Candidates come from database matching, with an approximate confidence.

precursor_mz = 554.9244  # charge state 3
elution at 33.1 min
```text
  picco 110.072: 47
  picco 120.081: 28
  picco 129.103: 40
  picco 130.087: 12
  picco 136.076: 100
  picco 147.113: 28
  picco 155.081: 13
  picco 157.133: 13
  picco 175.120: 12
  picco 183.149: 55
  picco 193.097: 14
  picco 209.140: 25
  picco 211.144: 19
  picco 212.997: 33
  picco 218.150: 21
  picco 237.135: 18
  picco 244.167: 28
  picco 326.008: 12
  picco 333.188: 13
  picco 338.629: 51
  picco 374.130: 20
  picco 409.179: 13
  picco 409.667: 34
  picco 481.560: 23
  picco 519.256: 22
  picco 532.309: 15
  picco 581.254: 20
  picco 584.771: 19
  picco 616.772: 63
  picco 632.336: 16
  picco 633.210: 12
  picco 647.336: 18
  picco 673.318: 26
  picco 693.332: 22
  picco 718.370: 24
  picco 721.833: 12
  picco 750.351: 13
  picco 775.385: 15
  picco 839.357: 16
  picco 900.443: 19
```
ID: YGPIAGGAHGEDM[Oxidation]FPK
How sure: 0.99
Modified residues: oxidation on M13
Molecular formula: C74H107N19O23S
Error: +0.3 ppm
Intensity explained: 57%
Bond coverage: 8 of 15
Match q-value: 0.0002
Species: Danio rerio
Order taken from the database: G6-H9, G10-F14
Peaks accounted for:
- 110.072: imm(H)
- 120.081: imm(F)
- 129.103: y1-H2O
- 130.087: y1-NH3
- 136.076: imm(Y)
- 147.113: y1
- 155.081: int. GP
- 183.149: int. PI-CO
- 193.097: a2
- 211.144: int. PI
- 244.167: y2
- 481.560: y14^3+
- 581.254: y11^2+
- 584.771: y12-CH4SO^2+
- 616.772: y12^2+
- 673.318: y13^2+
- 721.833: y14^2+
- 750.351: y15^2+
- 839.357: y7

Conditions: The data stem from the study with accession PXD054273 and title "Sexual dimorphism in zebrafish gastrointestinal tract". The sample analysed here came from Danio rerio. Recorded for this sample: material: gastrointestinal tract. Digestion enzyme: trypsin. MS/MS on Q Exactive HF, fragmentation by HCD.